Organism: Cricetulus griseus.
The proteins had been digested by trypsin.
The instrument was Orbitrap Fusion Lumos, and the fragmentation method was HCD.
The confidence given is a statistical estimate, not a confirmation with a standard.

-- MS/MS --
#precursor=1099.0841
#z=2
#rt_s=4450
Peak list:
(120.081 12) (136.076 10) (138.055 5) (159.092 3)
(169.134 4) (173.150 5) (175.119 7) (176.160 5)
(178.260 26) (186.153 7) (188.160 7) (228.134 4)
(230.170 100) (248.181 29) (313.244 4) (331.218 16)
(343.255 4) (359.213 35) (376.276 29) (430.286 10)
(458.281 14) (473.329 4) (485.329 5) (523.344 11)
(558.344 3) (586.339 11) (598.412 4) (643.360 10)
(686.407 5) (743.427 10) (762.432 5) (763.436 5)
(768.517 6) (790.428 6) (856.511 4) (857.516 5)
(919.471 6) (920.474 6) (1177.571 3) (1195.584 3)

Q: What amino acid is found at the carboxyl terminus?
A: K (lysine).

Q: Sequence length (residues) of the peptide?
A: Number of residues: 15.

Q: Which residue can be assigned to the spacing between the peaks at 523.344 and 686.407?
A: A residue mass of 163.063, that of tyrosine (Y), matches the observed gap of 163.063.

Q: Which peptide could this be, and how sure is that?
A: (tmt)-EVQGFESSTFLGYFK(tmt) 0.99

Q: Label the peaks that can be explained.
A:
- 120.081: Imm-F
- 136.076: Imm-Y
- 228.134: VQ internal
- 230.170: intact tag
- 331.218: a1
- 359.213: b1
- 376.276: y1
- 430.286: a2
- 458.281: b2
- 523.344: y2
- 558.344: a3
- 586.339: b3
- 643.360: b4
- 686.407: y3
- 743.427: y4
- 762.432: a5
- 790.428: b5
- 856.511: y5
- 919.471: b6
- 920.474: b6 13C

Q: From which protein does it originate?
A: Gelsolin (H671_6g15713, A0A061HXN7), residues 144 to 158 (not unique: other genes encoding it, 2).